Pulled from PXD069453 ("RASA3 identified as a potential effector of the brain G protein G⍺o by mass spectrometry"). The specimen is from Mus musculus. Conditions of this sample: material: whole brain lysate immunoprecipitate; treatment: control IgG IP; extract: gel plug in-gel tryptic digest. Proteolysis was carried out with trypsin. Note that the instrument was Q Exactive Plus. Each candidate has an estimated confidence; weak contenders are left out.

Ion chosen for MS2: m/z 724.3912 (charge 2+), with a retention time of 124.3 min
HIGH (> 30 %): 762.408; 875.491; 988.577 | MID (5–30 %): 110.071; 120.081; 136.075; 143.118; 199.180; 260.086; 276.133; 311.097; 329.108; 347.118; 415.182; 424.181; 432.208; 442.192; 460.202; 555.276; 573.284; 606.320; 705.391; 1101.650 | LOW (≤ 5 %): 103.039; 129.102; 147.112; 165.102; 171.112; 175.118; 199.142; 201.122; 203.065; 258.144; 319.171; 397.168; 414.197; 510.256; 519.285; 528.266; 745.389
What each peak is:
175.118	y(1)+ +R
319.171	y(3)+ +SG
519.285	y(5)+ +SL
606.320	y(6)+ +S
705.391	y(7)+ +V
762.408	y(8)+ +G
875.491	y(9)+ +L
988.577	y(10)+ +L
1101.650	y(11)+ +L
203.065	b(2)+ +SD
260.086	b(3)+ +G
347.118	b(4)+ +S
460.202	b(5)+ +L
573.284	b(6)+ +L
745.389	y(8)-NH3+
329.108	b(4)-H2O+
442.192	b(5)-H2O+
555.276	b(6)-H2O+
432.208	a(5)+
143.118	int LG-CO
171.112	int LG
201.122	int SL
258.144	int GSL
Peptide: SDGSLLLGVSSLSGR
Reliability: confident, 99%
Next best: none found
Mods: none
Mass error: +0.0 ppm
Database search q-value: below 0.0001
Protein: Methylosome protein WDR77 (Wdr77, Q99J09)
Location: 38-52
Species: Mus musculus
Neutral mass: 1446.768 Da
Order taken from the database: S1-D2, S11-L12, S13-G14